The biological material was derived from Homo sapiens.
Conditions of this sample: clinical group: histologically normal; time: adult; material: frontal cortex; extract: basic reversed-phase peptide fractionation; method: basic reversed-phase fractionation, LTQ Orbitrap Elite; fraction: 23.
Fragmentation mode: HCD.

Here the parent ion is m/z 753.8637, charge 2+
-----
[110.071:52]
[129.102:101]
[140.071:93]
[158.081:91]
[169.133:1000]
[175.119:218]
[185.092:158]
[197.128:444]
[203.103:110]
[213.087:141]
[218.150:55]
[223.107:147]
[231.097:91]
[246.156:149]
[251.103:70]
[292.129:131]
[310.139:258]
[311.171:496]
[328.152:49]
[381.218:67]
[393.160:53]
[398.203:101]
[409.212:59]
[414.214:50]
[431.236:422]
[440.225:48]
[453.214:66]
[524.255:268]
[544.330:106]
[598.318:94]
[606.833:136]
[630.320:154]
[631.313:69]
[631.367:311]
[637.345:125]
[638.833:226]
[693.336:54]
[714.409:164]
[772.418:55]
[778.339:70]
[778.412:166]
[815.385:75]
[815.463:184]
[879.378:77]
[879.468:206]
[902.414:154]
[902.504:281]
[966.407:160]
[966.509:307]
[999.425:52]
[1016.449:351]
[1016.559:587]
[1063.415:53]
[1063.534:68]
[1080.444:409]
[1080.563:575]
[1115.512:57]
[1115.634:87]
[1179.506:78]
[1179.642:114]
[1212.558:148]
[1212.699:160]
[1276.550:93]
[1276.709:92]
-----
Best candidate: ETPVNSTM[+15.9949]SIGQAR (0.99)
Formula: C60H103N19O24S
Precursor error: -1.0 ppm
Intensity explained: 16%
Cleavages seen: 7 of 13
From protein: Guanine nucleotide-binding protein G(I)/G(S)/G(O) subunit gamma-3 (GNG3, P63215)
Protein positions: 4-17
Taxon: Homo sapiens
Observed mass: 1505.713 Da
Residues whose order the peaks leave open: E1-T2, V4-S6, T7-S9, G11-Q12
Peak labels: 175.119 = y1, 203.103 = a2, 213.087 = b2-H2O, 231.097 = b2, 246.156 = y2, 310.139 = b3-H2O, 328.152 = b3, 409.212 = b4-H2O, 414.214 = y4-NH3, 431.236 = y4, 440.225 = y8^2, 544.330 = y5, 1115.512 = b11-H2O